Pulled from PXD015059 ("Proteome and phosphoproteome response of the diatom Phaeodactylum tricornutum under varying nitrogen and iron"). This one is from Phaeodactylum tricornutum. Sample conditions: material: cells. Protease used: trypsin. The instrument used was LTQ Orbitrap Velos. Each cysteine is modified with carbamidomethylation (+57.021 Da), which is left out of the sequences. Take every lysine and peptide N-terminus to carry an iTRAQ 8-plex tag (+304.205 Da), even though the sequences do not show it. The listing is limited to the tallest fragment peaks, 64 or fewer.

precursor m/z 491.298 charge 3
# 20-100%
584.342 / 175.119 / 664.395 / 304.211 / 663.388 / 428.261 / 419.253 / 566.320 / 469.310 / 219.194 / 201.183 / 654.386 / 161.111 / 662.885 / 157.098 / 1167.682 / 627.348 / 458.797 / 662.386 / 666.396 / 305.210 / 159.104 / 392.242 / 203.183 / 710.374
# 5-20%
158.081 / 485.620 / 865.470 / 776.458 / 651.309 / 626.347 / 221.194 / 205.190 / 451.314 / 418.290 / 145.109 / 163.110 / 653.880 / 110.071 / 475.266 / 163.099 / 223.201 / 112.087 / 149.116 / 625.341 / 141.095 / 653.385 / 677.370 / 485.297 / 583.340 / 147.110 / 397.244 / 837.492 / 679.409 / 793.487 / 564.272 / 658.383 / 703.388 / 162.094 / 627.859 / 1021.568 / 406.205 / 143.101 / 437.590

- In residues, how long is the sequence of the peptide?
  Number of residues: 7.

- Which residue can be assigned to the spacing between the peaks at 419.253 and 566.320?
  They sit 147.067 apart, and that matches phenylalanine (F) (residue mass 147.068).

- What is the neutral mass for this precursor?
  Neutral mass: 1470.872 Da; formula: (m/z − 1.00728) × 3.

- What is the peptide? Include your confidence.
  NFLGEKR
ID confidence: 95%
Alternative assignments: nothing close

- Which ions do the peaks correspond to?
  112.09  Imm-R-NH3
175.12  y1
304.21  y2++
305.21  whole tag
397.24  y4++
419.25  b1
485.30  p-H2O+++
485.62  p-NH3+++
566.32  b2
662.39  b3-NH3
679.41  b3
776.46  y4-NH3
793.49  y4
865.47  b5

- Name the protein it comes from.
  Large ribosomal subunit protein uL6 alpha-beta domain-containing protein (PHATRDRAFT_19025, B7FUB2), residues 129 to 135.

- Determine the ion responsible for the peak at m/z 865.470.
  The ion at m/z 865.470 is b5, corresponding to the first 5 residues (NFLGE), charge 1+.